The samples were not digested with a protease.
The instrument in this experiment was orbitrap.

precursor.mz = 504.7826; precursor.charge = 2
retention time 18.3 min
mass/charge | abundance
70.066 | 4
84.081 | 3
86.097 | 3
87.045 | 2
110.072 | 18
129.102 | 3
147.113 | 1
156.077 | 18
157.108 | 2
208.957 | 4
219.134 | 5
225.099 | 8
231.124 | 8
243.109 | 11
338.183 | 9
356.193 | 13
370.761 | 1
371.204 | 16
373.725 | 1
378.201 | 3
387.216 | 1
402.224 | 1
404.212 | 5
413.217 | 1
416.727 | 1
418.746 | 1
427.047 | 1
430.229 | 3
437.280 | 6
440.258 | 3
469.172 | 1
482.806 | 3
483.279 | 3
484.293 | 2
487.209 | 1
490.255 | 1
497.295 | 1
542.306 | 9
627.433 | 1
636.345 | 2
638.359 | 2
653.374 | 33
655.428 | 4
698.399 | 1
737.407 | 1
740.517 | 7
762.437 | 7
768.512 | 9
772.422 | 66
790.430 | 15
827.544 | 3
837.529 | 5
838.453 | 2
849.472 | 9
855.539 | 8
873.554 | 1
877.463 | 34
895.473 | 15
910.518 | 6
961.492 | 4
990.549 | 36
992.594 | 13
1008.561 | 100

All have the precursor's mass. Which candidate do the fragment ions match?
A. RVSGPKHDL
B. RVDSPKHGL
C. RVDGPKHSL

Choice C (RVDGPKHSL).

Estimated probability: 99%
Interpreted peaks: 70.07 -> imm(P); 84.08 -> imm(K-NH3); 86.10 -> imm(L/I); 110.07 -> imm(H); 219.13 -> y2; 338.18 -> y3-H2O; 356.19 -> y3; 371.20 -> b3; 430.23 -> b8-H2O++; 484.29 -> y4; 636.35 -> b6-NH3; 638.36 -> y6; 653.37 -> b6; 762.44 -> a7; 772.42 -> b7-H2O; 790.43 -> b7; 849.47 -> a8; 877.46 -> b8; 1008.56 -> prec